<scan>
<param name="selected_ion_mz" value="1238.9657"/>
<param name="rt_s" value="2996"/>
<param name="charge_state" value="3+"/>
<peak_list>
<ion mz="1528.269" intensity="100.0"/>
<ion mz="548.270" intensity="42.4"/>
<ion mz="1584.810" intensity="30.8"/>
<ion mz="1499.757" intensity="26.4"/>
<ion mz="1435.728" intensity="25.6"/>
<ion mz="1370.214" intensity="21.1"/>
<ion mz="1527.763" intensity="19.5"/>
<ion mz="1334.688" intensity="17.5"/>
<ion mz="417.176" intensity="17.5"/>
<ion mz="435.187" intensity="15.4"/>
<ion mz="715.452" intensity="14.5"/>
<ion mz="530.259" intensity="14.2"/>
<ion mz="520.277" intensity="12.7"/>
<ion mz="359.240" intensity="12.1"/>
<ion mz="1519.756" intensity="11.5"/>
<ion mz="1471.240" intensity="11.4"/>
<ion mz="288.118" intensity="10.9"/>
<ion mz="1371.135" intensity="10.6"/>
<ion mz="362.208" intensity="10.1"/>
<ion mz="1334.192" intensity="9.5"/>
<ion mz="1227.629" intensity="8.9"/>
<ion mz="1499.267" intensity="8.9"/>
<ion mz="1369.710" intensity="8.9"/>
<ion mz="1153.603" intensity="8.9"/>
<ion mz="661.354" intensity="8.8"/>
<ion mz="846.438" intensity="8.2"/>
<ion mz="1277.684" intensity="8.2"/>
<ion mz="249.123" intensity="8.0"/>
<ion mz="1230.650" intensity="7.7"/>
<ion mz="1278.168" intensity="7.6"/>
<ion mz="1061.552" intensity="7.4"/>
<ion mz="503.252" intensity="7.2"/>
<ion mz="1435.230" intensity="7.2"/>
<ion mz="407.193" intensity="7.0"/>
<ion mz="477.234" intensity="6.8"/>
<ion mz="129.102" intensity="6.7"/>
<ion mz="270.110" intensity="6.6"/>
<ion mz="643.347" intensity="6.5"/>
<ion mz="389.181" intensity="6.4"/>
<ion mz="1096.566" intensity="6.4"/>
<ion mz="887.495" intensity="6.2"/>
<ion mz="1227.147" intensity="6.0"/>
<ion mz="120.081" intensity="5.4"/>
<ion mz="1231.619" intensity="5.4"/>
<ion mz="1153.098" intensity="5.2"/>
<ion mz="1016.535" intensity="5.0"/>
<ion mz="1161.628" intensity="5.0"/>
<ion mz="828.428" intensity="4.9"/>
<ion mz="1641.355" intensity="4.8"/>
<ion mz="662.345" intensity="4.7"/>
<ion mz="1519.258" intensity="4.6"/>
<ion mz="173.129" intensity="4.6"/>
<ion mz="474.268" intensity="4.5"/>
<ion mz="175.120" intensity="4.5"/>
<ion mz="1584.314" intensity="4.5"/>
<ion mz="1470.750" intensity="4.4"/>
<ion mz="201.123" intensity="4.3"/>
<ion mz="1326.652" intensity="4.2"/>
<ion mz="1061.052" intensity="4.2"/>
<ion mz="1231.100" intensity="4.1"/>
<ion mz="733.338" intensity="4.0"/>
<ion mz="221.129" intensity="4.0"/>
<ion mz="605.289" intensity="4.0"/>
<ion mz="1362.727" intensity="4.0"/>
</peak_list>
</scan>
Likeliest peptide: ADTFLIGGAMANTFLAAEGYDLGASKIEGDKLDLAR
How sure: 99%
Alternatives: n/a
Mods: none
Molecular formula: C164H260N42O54S
Share of listed intensity explained: 59%
Bonds covered: 18 of 35
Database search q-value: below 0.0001
From protein: Phosphoglycerate kinase (pgk, B2UKW8)
Position in protein: 213-248
Order taken from the database: A1-T3, N12-F14, A17-I27, G29-D30, K31-L32, L34-A35
Fragment matches: imm F (120.081); y1 (175.120); b3-H2O (270.110); b3 (288.118); y3 (359.240); internal TFL (362.208); a4 (407.193); b4-H2O (417.176); b4 (435.187); y4 (474.268); internal DTFL (477.234); a5 (520.277); b5-H2O (530.259); b5 (548.270); b6-H2O (643.347); b6 (661.354); y6 (715.452); b9-H2O (828.428); b9 (846.438); y8 (887.495); y9 (1016.535); y20++ (1061.052); y20++ isotope (1061.552); y21++ (1096.566); y22++ (1153.098); y22++ isotope (1153.603); y25++ (1334.192); y25++ isotope (1334.688); y26++ (1369.710); y26++ isotope (1370.214); y27++ (1435.230); y28++ (1470.750); y28++ isotope (1471.240); y29++ (1499.267); y29++ isotope (1499.757); y30-NH3++ (1519.258); y30-NH3++ isotope (1519.756); y30++ (1527.763); y31++ (1584.314)

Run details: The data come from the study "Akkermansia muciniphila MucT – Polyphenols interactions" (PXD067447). Sample organism: Akkermansia muciniphila ATCC BAA-835. Conditions of this sample: strain: MucT (ATCC BAA-835); material: cells; medium: basal medium; treatment: vehicle control; time: 21 h. Protease: trypsin. Fragment spectra were generated by HCD and measured on Orbitrap Exploris 480.